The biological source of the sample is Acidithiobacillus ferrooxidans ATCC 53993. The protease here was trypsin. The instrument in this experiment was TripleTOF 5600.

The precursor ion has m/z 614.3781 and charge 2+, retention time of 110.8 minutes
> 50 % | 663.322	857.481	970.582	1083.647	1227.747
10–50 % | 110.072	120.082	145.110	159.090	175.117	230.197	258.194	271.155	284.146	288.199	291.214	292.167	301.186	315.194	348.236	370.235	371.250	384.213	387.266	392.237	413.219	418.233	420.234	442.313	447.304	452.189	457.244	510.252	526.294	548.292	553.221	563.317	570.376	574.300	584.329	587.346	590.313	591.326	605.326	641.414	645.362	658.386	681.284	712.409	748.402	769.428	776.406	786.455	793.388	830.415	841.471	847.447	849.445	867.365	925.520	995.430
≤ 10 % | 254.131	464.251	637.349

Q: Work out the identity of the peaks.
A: 175.117 -> y_1, 288.199 -> y_2, 387.266 -> y_3, 587.346 -> y_5, 658.386 -> y_6, 786.455 -> y_7, 857.481 -> y_8, 970.582 -> y_9, 258.194 -> b_1, 442.313 -> b_3, 570.376 -> b_4, 641.414 -> b_5, 769.428 -> y_7-NH3, 420.234 -> y_8-H2O++, 230.197 -> a_1, 1227.747 -> precursor, 145.110 -> cleaved tag

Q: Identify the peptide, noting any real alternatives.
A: [iTRAQ4plex]-LLAQAAEVLR
Chance of being right: 99%

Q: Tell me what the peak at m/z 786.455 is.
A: It is y_7 at m/z 786.455: the last 7 residues (QAAEVLR), charge 1+.

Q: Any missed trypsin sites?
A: No missed sites.